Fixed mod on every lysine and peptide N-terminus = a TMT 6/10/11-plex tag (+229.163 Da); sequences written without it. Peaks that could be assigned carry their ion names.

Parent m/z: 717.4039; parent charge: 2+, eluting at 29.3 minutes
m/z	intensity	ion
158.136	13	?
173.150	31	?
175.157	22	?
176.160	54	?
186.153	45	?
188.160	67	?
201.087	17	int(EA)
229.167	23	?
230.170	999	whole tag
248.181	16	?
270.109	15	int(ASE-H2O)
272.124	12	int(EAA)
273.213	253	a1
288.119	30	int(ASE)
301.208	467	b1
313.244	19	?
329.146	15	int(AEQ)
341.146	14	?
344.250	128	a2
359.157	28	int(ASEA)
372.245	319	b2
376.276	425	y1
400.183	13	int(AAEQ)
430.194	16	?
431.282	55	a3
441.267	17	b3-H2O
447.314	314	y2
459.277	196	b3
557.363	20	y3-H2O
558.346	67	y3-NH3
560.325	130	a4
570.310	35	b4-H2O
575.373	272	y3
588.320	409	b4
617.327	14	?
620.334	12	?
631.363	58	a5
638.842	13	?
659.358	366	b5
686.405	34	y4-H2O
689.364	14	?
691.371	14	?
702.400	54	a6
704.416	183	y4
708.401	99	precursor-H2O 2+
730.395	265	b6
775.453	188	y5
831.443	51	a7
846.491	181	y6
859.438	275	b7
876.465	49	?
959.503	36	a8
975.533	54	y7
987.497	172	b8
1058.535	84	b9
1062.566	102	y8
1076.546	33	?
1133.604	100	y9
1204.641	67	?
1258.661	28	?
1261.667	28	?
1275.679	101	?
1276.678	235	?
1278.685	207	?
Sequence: AASEAAEQAK
Probability: 0.99
PTMs: only the fixed ones; Error: +0.3 ppm; Bonds covered: 9 of 9; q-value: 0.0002

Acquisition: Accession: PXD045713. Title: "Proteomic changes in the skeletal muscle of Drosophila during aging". Sampled organism(s): Drosophila melanogaster. The sample: run type: fraction series; strain: w1118; material: thorax (skeletal muscle), male; mixed conditions: age 1 week and 8 weeks; fraction: 1. Proteins were proteolysed with trypsin. Fragmentation: HCD; instrument: Orbitrap Fusion.